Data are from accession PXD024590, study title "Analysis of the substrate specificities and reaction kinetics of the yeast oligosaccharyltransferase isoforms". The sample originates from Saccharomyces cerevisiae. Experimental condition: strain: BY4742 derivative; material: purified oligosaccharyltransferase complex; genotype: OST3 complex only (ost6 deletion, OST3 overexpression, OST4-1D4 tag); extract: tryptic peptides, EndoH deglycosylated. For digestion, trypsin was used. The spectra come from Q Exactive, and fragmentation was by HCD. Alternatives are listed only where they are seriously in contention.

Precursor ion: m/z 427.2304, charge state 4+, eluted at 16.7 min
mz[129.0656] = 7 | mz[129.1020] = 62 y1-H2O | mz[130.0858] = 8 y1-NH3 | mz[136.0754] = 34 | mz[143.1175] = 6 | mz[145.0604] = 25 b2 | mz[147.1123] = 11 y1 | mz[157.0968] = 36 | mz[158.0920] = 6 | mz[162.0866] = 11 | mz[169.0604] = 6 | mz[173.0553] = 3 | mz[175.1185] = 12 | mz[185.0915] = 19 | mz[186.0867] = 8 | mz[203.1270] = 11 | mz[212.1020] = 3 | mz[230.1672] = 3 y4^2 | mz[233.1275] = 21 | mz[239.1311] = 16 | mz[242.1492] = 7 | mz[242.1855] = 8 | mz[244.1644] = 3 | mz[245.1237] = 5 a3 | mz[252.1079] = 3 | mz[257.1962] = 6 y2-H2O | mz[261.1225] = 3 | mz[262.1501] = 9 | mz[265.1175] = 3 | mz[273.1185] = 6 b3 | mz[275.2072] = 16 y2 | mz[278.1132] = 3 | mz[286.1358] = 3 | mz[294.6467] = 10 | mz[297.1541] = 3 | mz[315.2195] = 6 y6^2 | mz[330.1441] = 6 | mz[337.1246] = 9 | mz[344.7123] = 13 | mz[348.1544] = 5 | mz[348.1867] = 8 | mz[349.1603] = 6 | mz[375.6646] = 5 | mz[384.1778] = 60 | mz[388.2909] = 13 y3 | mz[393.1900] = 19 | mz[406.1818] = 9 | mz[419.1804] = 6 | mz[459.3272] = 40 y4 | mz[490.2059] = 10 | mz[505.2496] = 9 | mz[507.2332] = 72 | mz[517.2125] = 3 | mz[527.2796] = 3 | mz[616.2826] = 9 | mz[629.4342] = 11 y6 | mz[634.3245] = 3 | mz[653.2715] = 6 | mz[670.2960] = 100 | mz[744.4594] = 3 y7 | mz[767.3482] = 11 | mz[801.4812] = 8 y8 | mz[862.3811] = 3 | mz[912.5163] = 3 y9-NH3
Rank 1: SGQPNHGVQGDGIALKK (0.99)
Calculated mass: 1704.8907 Da | Error: +1.0 ppm | Intensity explained: 26% | Cleavages seen: 9 of 16 | Protein match: Nucleoporin NUP159 (NUP159, P40477) | Location: 1004-1020 | Precursor neutral mass: 1704.892 Da